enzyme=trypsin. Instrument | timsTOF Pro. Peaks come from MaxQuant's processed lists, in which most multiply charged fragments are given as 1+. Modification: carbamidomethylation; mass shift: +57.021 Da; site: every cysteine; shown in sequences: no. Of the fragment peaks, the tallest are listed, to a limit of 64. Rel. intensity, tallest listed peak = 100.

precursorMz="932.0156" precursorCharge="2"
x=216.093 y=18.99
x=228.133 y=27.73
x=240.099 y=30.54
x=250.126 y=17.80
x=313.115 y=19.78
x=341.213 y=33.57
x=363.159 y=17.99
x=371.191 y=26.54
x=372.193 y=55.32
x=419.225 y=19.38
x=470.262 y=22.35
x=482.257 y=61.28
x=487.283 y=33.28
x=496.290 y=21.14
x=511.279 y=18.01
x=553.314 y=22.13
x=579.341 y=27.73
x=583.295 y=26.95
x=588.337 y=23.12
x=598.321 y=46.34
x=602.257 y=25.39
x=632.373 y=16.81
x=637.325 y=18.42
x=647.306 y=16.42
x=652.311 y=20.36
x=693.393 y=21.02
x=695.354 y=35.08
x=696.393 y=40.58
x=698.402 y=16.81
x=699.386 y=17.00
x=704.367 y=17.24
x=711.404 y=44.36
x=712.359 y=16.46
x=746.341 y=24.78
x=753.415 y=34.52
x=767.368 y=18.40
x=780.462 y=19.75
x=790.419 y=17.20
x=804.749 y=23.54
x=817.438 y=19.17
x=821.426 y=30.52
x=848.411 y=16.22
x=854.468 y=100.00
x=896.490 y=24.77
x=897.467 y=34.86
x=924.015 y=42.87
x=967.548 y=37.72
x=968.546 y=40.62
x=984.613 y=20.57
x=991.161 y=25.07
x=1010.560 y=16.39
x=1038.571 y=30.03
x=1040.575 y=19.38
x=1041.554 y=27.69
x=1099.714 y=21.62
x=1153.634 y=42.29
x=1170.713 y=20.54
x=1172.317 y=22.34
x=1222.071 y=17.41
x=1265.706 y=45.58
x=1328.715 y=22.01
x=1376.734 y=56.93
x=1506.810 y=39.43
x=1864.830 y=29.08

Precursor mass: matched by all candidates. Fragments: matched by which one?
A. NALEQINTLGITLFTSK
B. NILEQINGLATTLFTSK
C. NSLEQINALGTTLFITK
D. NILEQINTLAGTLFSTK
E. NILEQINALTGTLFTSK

E, peptide NILEQINALTGTLFTSK.

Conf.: 0.99
Labelled peaks: 854.47 y_8+, 482.26 y_4+, 1376.73 y_13-NH3+, 598.32 b_5+, 1265.71 y_12+, 711.40 b_6+, 968.55 y_9+ isotope, 696.39 y_6+, 967.55 y_9+, 753.42 y_7+, 341.21 b_3+, 1038.57 y_10+, 228.13 b_2+, 371.19 LEQ internal, 896.49 b_8+, 470.26 b_4+, 693.39 b_6-H2O+, 419.23 y_8-NH3++, 511.28 y_10-NH3++